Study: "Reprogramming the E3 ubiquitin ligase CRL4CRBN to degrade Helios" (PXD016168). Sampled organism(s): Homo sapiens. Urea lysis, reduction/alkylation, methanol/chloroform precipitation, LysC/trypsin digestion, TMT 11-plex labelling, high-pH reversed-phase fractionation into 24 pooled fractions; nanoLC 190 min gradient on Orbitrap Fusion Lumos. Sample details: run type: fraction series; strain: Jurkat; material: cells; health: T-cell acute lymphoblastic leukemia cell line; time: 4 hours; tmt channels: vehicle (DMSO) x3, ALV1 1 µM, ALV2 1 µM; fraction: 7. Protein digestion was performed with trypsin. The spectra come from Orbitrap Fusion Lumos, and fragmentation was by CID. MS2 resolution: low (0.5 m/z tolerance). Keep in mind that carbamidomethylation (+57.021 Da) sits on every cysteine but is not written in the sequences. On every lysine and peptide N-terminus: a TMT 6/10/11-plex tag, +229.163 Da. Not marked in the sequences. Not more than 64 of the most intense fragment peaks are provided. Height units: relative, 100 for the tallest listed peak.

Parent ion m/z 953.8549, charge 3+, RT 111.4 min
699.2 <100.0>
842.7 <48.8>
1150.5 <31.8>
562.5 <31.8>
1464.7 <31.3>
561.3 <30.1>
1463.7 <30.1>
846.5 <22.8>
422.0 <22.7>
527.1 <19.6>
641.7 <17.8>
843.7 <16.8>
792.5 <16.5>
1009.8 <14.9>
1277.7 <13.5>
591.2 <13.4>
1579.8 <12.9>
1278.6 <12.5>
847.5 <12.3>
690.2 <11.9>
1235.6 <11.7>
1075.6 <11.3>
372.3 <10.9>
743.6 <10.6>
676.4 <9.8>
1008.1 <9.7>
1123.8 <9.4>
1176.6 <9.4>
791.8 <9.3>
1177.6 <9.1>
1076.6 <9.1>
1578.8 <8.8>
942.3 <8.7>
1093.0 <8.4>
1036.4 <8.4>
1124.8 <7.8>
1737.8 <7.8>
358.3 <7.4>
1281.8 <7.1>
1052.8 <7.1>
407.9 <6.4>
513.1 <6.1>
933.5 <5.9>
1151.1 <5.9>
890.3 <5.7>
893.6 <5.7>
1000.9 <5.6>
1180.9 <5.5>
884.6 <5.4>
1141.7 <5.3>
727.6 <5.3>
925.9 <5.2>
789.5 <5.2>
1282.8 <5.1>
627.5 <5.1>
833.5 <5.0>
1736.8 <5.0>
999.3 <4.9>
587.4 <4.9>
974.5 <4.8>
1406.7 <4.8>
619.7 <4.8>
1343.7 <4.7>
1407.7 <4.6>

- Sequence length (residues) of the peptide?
  24 residues in total.

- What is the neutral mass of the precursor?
  (m/z − 1.00728) × 3 = 2858.543 Da.

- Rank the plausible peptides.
  KGVVPLAGTDGETTTQGLDGLSER
P(correct): 99%
Lower-ranked matches: none close

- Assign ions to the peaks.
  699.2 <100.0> b10++
842.7 <48.8> b13++ or b4
1150.5 <31.8> b19++
562.5 <31.8> b7++
1464.7 <31.3> y14 isotope
561.3 <30.1> y5
1463.7 <30.1> y14
846.5 <22.8> y8
422.0 <22.7> b4++
527.1 <19.6> b6++
641.7 <17.8> b9++
843.7 <16.8> ?
792.5 <16.5> b12++
1009.8 <14.9> y20++
1277.7 <13.5> y12
591.2 <13.4> b8++
1579.8 <12.9> ?
1278.6 <12.5> y12 isotope
847.5 <12.3> y8 isotope
690.2 <11.9> ?
1235.6 <11.7> b21++
1075.6 <11.3> y10
372.3 <10.9> b3++
743.6 <10.6> b3
676.4 <9.8> y6
1008.1 <9.7> ?
1123.8 <9.4> b7
1176.6 <9.4> y11
791.8 <9.3> ?
1177.6 <9.1> ?
1076.6 <9.1> y10 isotope
1578.8 <8.8> y15
942.3 <8.7> ?
1093.0 <8.4> b18++
1036.4 <8.4> b17++
1124.8 <7.8> b7 isotope
1737.8 <7.8> ?
358.3 <7.4> ?
1281.8 <7.1> b9
1052.8 <7.1> b6
407.9 <6.4> ?
513.1 <6.1> ?
933.5 <5.9> ?
1151.1 <5.9> ?
890.3 <5.7> ?
893.6 <5.7> ?
1000.9 <5.6> ?
1180.9 <5.5> b8
884.6 <5.4> ?
1141.7 <5.3> ?
727.6 <5.3> b11++
925.9 <5.2> ?
789.5 <5.2> y7
1282.8 <5.1> b9 isotope
627.5 <5.1> b2-NH3
833.5 <5.0> b13-H2O++
1736.8 <5.0> y17
999.3 <4.9> ?
587.4 <4.9> b1
974.5 <4.8> y9
1406.7 <4.8> y13
619.7 <4.8> ?
1343.7 <4.7> ?
1407.7 <4.6> y13 isotope

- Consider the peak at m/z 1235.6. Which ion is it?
  The signal at m/z 1235.6 is annotated b21++: the first 21 residues (KGVVPLAGTDGETTTQGLDGL), charge 2+.

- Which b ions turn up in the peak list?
  b1, b3, b4, b6, b7, b8, b9, b10, b11, b12, b17, b18, b19 and b21.